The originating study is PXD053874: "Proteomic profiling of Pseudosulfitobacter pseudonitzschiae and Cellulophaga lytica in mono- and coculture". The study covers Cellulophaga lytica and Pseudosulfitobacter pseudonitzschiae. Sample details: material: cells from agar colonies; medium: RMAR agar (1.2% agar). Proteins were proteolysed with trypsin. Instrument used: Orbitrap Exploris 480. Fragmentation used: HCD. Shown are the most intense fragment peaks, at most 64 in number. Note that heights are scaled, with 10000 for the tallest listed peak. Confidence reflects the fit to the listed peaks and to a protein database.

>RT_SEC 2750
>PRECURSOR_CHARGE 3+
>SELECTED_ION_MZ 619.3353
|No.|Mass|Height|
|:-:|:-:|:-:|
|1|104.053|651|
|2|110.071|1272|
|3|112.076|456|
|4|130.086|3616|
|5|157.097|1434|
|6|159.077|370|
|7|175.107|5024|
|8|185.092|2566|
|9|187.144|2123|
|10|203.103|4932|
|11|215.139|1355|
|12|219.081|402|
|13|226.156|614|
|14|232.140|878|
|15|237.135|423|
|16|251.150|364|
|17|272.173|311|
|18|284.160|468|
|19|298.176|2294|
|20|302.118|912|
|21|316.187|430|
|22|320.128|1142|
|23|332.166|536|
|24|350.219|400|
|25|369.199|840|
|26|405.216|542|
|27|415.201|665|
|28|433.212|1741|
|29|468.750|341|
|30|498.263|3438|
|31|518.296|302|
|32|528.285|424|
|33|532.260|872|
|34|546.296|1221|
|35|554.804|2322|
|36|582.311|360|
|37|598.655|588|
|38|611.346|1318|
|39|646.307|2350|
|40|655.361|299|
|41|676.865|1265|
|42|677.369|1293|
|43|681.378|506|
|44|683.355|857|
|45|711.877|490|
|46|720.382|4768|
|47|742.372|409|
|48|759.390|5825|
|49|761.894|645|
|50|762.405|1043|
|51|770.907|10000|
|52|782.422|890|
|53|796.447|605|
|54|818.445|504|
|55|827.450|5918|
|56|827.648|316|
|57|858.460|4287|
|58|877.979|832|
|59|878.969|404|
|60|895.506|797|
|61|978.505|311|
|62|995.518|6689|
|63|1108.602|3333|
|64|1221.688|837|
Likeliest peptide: TTITSMILHVLNYHGR (99%)
Matched intensity: 83% | Bonds covered: 14 of 15 | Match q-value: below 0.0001 | Protein match: UDP-N-acetylmuramate--L-alanine ligase (Celly_2122, F0REG8) | Taxon: Cellulophaga lytica | Observed mass: 1854.984 Da
What each peak is:
770.907	y13++
995.518	y8
827.450	y14++
759.390	y6
175.107	a2
203.103	b2
720.382	y12++
858.460	y7
498.263	y8++
1108.602	y9
185.092	b2-H2O
646.307	y5
554.804	y9++
298.176	b3-H2O
187.144	int(TI-CO)
433.212	int(ITSM)
215.139	int(TI)
611.346	y10++
677.369	y11++ isotope
110.071	H immonium
676.865	y11++
546.296	y9-NH3++
320.128	int(TSM)
302.118	int(TSM-H2O)
232.140	y2
532.260	y4
369.199	y3
1221.688	y10
877.979	y15++
104.053	M immonium
332.166	int(SMI)
818.445	y14-H2O++
711.877	y12-NH3++
316.187	b3
237.135	int(HV)
219.081	int(SM)
350.219	int(LHV)
251.150	int(LH)